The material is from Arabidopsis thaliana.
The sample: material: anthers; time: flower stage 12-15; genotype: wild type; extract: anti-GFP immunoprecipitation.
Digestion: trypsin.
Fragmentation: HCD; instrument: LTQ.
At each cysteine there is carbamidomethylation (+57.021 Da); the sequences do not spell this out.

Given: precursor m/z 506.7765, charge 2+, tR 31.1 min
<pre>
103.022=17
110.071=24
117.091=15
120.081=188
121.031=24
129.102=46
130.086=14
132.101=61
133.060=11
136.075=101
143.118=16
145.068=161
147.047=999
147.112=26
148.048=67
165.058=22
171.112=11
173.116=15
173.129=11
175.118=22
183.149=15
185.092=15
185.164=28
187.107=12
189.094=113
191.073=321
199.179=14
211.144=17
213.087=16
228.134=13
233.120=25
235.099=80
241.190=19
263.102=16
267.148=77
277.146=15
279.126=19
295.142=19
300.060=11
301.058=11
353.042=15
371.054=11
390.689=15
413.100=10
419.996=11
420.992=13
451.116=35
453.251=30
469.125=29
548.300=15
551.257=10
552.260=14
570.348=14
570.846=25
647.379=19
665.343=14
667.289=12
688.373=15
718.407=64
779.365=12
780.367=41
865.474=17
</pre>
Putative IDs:
- FFAVNSSLK: 0.85
- something unlisted: 0.15
Mods: none; Chemical formula: C48H73N11O13; Monoisotopic mass: 1011.5389 Da; Explained intensity: 15%; Cleavages seen: 5 of 8; Cleavage: one end was not made by the enzyme; Residues the ladder does not order: N5-L8
Fragment annotation:
  120.081 F immonium
  129.102 y1-18
  130.086 y1-17
  147.112 y1
  267.148 a2
  295.142 b2
  548.300 y5
  647.379 y6
  718.407 y7
  865.474 y8